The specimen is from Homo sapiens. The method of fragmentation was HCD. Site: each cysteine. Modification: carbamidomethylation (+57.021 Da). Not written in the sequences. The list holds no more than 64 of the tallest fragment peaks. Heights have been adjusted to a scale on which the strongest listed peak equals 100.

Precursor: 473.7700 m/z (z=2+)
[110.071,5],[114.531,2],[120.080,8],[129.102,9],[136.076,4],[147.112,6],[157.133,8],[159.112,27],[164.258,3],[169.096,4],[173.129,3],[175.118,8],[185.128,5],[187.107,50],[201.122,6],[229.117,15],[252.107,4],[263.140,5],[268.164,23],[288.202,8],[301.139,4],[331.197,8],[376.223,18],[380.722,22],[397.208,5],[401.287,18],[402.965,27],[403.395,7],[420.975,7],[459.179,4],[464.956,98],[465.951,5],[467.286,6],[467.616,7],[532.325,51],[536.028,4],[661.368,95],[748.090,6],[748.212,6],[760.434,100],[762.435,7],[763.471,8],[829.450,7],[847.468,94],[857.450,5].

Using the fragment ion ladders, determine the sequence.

The precursor ion (m/z 473.7700, charge 2+) has a neutral mass of 945.525 Da.

Take water plus a proton (19.018) as the start and read the y series from the C-terminus:
y1 175.118: +156.100 = R
y2 288.202: +113.084 = L/I
y3 401.287: +113.085 = L/I
y4 532.325: +131.038 = M
y5 661.368: +129.043 = E
y6 760.434: +99.066 = V
y7 847.468: +87.034 = S
Step from the last y ion to MH+: 99.06 = V

Match = VSVEMLLR, mass (calc.) = 945.532 Da. Note that the steps do not separate L from I.

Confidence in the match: near certain
Peaks accounted for:
175.118	y1 +R
288.202	y2 +L
401.287	y3 +L
532.325	y4 +M
661.368	y5 +E
760.434	y6 +V
380.722	y6 2+
847.468	y7 +S
187.107	b2 +VS
829.450	y7-H2O
169.096	b2-H2O
268.164	b3-H2O
397.208	b4-H2O
159.112	a2
201.122	int VE-CO
229.117	int VE